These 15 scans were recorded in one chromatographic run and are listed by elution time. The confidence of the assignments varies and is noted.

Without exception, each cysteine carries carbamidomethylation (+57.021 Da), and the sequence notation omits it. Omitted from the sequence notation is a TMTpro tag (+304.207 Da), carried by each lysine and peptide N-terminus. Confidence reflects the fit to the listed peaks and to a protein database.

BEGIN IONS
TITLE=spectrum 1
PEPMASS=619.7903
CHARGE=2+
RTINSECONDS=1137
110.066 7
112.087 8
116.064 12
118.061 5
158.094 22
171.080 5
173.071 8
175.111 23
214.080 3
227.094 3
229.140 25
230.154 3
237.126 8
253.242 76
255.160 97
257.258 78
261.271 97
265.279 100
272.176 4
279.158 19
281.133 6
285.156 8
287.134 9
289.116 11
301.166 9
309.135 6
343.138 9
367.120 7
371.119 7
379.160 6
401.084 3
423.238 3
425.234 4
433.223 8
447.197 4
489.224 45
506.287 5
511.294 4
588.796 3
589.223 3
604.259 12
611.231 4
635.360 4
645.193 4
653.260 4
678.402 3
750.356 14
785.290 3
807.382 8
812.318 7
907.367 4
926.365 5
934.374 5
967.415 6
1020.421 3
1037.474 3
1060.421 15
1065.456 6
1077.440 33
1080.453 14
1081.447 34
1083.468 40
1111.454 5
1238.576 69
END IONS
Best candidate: GGSEDGCPR
Conf.: 0.90
PTMs: only the fixed ones; Elemental formula: C42[13C]7H80N14[15N]2O19S; Order not fixed by the main ion series: G1-S3, P8-R9
What each peak is: y2 272.176 | y4 489.224 | y5 604.259 | b3 506.287 | b5 750.356 | b6 807.382 | b7 967.415 | y1-NH3 158.094 | precursor 1238.576 | imm. R-NH3 112.087

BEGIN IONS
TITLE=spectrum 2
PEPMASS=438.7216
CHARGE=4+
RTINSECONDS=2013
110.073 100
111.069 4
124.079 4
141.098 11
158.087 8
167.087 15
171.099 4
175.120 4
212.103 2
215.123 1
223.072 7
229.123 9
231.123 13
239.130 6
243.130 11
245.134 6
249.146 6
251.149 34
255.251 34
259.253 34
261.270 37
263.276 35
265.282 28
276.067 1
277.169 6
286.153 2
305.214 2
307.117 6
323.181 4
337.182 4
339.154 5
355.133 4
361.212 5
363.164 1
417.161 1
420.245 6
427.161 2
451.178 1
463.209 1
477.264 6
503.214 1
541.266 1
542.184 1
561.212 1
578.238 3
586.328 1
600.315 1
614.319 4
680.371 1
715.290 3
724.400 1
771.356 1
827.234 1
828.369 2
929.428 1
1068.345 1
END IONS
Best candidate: DGHPNVLHDCQR
Conf.: 0.99
PTMs: only the fixed ones; Elemental formula: C66[13C]7H115N23[15N]2O23S; Order not fixed by the main ion series: P4-V6, C10-Q11
What each peak is: y1 175.120 | y3 463.209 | y4 578.238 | y5 715.290 | y6 828.369 | b1 420.245 | b2 477.264 | b3 614.319 | y2-NH3 286.153 | y4-NH3 561.212 | a3 586.328 | imm. H 110.073 | tag ion 305.214

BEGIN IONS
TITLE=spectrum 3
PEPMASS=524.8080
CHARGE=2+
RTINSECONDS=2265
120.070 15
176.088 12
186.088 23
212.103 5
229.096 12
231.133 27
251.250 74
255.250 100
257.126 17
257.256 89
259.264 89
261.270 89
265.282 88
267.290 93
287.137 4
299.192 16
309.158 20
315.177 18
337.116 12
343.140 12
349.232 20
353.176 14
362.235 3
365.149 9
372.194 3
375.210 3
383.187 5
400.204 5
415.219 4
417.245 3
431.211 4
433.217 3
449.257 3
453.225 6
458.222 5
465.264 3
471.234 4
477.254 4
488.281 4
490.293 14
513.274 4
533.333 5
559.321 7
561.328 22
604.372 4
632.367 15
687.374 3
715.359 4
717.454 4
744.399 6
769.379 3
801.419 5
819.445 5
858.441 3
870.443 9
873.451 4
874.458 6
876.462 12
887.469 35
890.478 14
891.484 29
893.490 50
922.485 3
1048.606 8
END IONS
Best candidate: GQAALER
Conf.: 0.90
PTMs: only the fixed ones; Elemental formula: C38[13C]7H78N12[15N]2O14; Order not fixed by the main ion series: L5-R7
What each peak is: y3 417.245 | y4 488.281 | y5 559.321 | y6 687.374 | b1 362.235 | b2 490.293 | b3 561.328 | b4 632.367 | y2-NH3 287.137 | a3 533.333 | a4 604.372 | precursor 1048.606

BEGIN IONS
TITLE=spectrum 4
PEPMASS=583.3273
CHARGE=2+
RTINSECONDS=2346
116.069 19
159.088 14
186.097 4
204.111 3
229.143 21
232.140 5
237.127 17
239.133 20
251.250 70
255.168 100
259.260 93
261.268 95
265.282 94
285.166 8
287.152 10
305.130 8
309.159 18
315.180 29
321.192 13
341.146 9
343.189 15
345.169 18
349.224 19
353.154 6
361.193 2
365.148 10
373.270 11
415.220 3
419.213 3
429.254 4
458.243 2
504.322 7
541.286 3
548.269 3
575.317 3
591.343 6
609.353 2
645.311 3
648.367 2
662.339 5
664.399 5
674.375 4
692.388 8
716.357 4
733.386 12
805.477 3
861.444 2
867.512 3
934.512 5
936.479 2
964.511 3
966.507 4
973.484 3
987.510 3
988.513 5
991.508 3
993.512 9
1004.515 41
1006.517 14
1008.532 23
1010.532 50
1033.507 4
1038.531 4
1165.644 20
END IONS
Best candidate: QASTLEGR
Conf.: 0.90
PTMs: only the fixed ones; Elemental formula: C42[13C]7H85N13[15N]2O17; Order not fixed by the main ion series: G7-R8
What each peak is: y2 232.140 | y5 575.317 | y6 662.339 | y7 733.386 | b3 591.343 | b4 692.388 | b5 805.477 | b6 934.512 | y6-NH3 645.311 | y7-NH3 716.357 | b4-H2O 674.375 | a4 664.399 | precursor 1165.644

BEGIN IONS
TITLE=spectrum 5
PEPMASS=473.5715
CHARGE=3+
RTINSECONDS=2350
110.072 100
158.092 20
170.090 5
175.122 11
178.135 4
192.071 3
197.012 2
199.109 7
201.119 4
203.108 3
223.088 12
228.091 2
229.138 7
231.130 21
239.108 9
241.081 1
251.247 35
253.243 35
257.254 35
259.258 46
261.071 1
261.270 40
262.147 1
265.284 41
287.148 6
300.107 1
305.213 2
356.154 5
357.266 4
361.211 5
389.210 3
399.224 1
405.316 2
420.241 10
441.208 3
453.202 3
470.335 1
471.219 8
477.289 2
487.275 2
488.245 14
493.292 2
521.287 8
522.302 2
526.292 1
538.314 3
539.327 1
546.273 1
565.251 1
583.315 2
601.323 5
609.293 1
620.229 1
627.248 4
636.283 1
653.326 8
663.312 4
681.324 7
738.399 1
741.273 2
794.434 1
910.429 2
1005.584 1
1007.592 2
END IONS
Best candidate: DTCHLPESR
Conf.: 0.99
PTMs: only the fixed ones; Elemental formula: C52[13C]7H96N16[15N]2O20S; Order not fixed by the main ion series: P6-E7
What each peak is: y1 175.122 | y2 262.147 | y4 488.245 | y5 601.323 | y6 738.399 | b1 420.241 | b2 521.287 | b3 681.324 | y1-NH3 158.092 | y4-NH3 471.219 | y5-H2O 583.315 | y7-NH3^2 441.208 | b3-H2O 663.312 | a2 493.292 | a3 653.326 | imm. H 110.072 | tag ion 305.213

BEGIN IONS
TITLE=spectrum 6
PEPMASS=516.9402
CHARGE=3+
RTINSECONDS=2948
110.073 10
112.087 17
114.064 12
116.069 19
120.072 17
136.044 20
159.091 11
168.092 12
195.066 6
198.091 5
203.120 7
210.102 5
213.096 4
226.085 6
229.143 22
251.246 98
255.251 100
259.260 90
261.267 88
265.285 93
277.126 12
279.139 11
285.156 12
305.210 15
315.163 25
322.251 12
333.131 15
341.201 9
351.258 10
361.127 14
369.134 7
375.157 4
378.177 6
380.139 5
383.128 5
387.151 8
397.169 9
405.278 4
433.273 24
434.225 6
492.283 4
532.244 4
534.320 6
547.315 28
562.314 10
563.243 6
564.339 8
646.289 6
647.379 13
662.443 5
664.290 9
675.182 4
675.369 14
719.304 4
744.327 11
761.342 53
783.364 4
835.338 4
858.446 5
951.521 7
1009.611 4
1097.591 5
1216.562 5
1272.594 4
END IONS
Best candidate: QNQIPTEDGSR
Conf.: 0.90
PTMs: only the fixed ones; Elemental formula: C57[13C]7H106N18[15N]2O24; Taxon: Cricetulus griseus; Order not fixed by the main ion series: E7-R11
What each peak is: y5 563.243 | y6 664.290 | y7 761.342 | b1 433.273 | b2 547.315 | b3 675.369 | b7-H2O 1097.591 | a1 405.278 | a3 647.379 | imm. R-NH3 112.087

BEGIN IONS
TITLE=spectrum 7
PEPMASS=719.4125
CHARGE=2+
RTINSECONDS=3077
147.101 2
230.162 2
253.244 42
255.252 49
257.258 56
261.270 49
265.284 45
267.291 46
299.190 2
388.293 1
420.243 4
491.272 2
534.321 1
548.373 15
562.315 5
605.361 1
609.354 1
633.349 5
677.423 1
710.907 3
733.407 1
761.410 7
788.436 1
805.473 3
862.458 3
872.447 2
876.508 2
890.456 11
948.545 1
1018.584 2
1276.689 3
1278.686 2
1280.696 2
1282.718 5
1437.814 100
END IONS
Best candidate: DAAAQEPK
Conf.: 0.90
PTMs: only the fixed ones; Elemental formula: C50[13C]14H106N12[15N]4O20; Order not fixed by the main ion series: P7-K8
What each peak is: y2 548.373 | y3 677.423 | y4 805.473 | y5 876.508 | y7 1018.584 | b1 420.243 | b2 491.272 | b3 562.315 | b4 633.349 | b5 761.410 | b6 890.456 | y4-NH3 788.436 | b6-H2O 872.447 | a3 534.321 | a4 605.361 | a6 862.458 | precursor-NH3^2 710.907 | precursor 1437.814

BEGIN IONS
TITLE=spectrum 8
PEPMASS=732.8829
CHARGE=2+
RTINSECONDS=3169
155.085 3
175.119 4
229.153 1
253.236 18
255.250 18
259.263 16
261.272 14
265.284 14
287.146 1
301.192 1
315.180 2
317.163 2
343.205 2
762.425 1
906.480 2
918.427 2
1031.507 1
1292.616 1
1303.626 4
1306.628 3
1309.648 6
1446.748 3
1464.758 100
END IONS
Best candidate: ELSAGSGPGETR
Conf.: 0.90
PTMs: only the fixed ones; Elemental formula: C54[13C]7H102N16[15N]2O23; Order not fixed by the main ion series: S3-G5, S6-G7, P8-T11
What each peak is: y1 175.119 | y10 918.427 | y11 1031.507 | b5 762.425 | b7 906.480 | precursor 1464.758

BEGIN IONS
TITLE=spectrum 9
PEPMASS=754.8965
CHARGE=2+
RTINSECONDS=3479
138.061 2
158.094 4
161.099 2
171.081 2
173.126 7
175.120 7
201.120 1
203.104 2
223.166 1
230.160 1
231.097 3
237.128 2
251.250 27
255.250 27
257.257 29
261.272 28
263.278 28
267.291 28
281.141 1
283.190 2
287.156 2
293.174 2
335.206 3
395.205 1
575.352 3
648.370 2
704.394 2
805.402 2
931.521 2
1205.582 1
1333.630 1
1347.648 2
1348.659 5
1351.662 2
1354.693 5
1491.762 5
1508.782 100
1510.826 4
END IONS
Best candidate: QNEEELSTVR
Conf.: 0.90
PTMs: only the fixed ones; Elemental formula: C56[13C]7H106N16[15N]2O24; Order not fixed by the main ion series: Q1-E4, L6-V9
What each peak is: y1 175.120 | y5 575.352 | y6 704.394 | b4 805.402 | y1-NH3 158.094 | a3 648.370 | precursor 1508.782

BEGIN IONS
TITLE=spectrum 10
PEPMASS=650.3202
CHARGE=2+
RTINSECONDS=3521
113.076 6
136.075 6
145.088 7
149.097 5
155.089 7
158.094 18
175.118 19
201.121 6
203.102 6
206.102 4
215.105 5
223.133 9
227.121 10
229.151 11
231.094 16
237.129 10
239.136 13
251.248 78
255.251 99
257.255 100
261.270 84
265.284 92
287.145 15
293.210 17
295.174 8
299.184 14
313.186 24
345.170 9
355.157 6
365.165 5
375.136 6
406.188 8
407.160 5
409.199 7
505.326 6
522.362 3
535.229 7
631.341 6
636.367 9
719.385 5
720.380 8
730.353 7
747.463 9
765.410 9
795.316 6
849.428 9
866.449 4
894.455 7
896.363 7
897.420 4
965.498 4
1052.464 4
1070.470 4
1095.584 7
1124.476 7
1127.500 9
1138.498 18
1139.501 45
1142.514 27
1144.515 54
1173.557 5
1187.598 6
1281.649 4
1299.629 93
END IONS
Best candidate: VTMEEACR
Conf.: 0.90
PTMs: only the fixed ones; Elemental formula: C46[13C]7H91N13[15N]2O18S2; Order not fixed by the main ion series: none
What each peak is: y1 175.118 | y3 406.188 | y4 535.229 | y6 795.316 | y7 896.363 | b2 505.326 | b3 636.367 | b4 765.410 | b5 894.455 | b6 965.498 | y1-NH3 158.094 | precursor 1299.629

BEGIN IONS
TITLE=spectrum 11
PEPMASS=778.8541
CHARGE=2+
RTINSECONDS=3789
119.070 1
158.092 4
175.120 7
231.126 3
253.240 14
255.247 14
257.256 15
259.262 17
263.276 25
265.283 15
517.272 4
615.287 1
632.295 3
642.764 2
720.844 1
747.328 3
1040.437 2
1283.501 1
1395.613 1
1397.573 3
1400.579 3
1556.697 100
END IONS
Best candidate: CVMDDDNEVR
Conf.: 0.90
PTMs: only the fixed ones; Elemental formula: C55[13C]7H102N16[15N]2O24S2; Taxon: Cricetulus griseus; Order not fixed by the main ion series: C1-D4, N7-E8
What each peak is: y1 175.120 | y4 517.272 | y5 632.295 | y6 747.328 | b6 1040.437 | b8 1283.501 | y1-NH3 158.092 | precursor 1556.697

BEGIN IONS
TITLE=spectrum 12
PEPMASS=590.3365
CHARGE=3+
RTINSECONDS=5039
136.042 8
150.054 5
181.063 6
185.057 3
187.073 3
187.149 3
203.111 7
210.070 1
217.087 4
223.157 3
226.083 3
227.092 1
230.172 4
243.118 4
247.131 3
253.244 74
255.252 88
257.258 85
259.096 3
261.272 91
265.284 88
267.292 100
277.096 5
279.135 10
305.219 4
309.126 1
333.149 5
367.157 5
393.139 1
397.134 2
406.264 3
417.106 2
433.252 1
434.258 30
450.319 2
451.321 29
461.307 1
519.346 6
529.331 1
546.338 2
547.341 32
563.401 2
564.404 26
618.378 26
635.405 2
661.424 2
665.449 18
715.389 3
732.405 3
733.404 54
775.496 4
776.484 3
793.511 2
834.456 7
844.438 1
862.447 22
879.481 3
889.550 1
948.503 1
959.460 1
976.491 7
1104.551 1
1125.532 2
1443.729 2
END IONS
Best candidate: ELADENQTLK
Conf.: 0.99
PTMs: only the fixed ones; Elemental formula: C64[13C]14H131N15[15N]4O26; Taxon: Cricetulus griseus; Order not fixed by the main ion series: none
What each peak is: y1 451.321 | y2 564.404 | y3 665.449 | y4 793.511 | b1 434.258 | b2 547.341 | b3 618.378 | b4 733.404 | b5 862.447 | b6 976.491 | b7 1104.551 | y4-H2O 775.496 | y4-NH3 776.484 | y5-H2O 889.550 | b2-H2O 529.331 | b4-H2O 715.389 | b5-H2O 844.438 | b6-NH3 959.460 | a1 406.264 | a2 519.346 | a5 834.456

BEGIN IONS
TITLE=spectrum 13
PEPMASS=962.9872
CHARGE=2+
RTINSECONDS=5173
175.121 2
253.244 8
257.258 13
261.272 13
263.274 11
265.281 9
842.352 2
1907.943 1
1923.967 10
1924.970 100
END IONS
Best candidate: EAANQDALQEAGTFR
Conf.: 0.60
What each peak is: y1 175.121 | precursor 1924.970

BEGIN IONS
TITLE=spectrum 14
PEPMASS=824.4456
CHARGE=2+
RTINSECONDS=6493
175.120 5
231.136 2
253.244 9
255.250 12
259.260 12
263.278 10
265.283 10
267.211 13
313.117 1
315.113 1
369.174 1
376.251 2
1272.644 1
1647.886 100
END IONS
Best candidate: APSSGAVEEILDR
Conf.: 0.60
What each peak is: y1 175.120 | y12 1272.644 | b1 376.251 | precursor 1647.886

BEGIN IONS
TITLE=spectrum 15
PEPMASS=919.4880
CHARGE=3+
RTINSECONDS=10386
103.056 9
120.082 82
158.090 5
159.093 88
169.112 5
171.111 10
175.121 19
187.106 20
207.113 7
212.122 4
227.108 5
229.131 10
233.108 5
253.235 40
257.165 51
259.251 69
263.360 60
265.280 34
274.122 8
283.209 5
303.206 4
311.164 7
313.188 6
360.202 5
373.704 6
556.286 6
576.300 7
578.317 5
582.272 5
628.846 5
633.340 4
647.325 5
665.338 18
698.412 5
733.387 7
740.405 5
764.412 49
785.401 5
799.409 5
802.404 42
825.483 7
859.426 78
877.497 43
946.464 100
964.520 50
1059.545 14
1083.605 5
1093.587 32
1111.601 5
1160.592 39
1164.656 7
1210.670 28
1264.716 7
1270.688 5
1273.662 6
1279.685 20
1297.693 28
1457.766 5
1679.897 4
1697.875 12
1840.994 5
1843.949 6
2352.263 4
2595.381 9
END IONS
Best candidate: GESSVLSFVSWLTLSGPEQSSVR
Conf.: 0.99
PTMs: only the fixed ones; Elemental formula: C116[13C]7H195N29[15N]2O40; Order not fixed by the main ion series: G1-S3, P17-E18, Q19-V22
What each peak is: y1 175.121 | y5 576.300 | y7 802.404 | y8 859.426 | y9 946.464 | y10 1059.545 | y11 1160.592 | y12 1273.662 | b3 578.317 | b4 665.338 | b5 764.412 | b6 877.497 | b7 964.520 | b8 1111.601 | b9 1210.670 | b10 1297.693 | b13 1697.875 | y1-NH3 158.090 | y2-NH3 257.165 | b4-H2O 647.325 | b8-H2O 1093.587 | b10-H2O 1279.685 | b13-H2O 1679.897 | a8 1083.605 | int SV 187.106 | imm. F 120.082 | imm. W 159.093

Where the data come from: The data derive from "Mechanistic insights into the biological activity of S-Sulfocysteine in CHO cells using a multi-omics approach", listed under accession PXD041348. The biological source of the sample is Cricetulus griseus. Recorded for this sample: run type: fraction series; strain: CHO-K1 GS; material: cells; extract: tryptic peptides, high pH reversed-phase fraction; fraction: fraction 1. Digestion enzyme: trypsin. Instrument: timsTOF Pro.